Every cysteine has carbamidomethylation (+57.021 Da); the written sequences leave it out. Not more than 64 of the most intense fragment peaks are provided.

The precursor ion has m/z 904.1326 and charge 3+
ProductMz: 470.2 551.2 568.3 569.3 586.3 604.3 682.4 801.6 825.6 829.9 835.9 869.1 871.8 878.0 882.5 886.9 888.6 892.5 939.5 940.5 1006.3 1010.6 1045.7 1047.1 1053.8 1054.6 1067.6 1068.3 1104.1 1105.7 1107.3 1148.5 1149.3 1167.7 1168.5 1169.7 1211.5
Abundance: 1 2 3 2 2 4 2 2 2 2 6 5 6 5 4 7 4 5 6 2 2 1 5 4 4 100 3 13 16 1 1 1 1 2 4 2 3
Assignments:
939.5	y8
1168.5	y11
1211.5	y23^2
604.3	b6
568.3	y5-NH3
586.3	b6-H2O
940.5	y8 iso1
1169.7	y11 iso1
Proposed sequence: TSTSQVPSQGTLNLKGTAPCPPDVVR
Est. probability: 0.90
Lower-ranked matches: none found
Modifications: only the fixed ones; Molecular formula: C114H192N34O40S; Theoretical neutral mass: 2709.3756 Da; Error: +0.1 ppm; Explained intensity: 11%; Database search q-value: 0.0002; Measured neutral mass: 2709.376 Da; Order taken from the database: T1-T3, S4-V6, P7-K15, G16-A18, P19-R26

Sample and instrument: Protease for the digest: trypsin. Low-resolution MS/MS; allow 0.5 m/z on fragment masses.